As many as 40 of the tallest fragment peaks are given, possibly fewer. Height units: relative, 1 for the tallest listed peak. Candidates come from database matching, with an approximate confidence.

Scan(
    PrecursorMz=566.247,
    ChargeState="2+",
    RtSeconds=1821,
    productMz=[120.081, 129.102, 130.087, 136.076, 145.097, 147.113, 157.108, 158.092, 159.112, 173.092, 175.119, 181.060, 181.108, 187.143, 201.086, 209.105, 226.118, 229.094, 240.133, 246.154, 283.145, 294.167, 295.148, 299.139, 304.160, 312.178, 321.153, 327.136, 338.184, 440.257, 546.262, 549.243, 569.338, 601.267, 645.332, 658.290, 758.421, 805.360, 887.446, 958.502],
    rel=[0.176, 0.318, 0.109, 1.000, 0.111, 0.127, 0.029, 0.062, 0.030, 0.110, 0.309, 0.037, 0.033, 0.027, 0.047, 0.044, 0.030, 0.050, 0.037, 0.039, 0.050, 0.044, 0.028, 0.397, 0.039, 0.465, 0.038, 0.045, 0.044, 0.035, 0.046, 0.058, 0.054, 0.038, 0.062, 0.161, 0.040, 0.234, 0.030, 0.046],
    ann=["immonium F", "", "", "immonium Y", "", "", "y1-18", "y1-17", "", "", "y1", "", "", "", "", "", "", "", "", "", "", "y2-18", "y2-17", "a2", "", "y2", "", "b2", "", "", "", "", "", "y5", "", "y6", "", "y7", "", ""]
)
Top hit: YYFGSSN(deam)HR (confidence 0.99)
Calculated monoisotopic mass: 1130.4781 Da; Share of listed intensity explained: 64%; Backbone bonds with an ion: 5 of 8; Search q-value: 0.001; Observed mass: 1130.479 Da; Order taken from the database: S5-N7

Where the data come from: Digest: trypsin. Fragmentation by HCD; spectra measured on Q Exactive.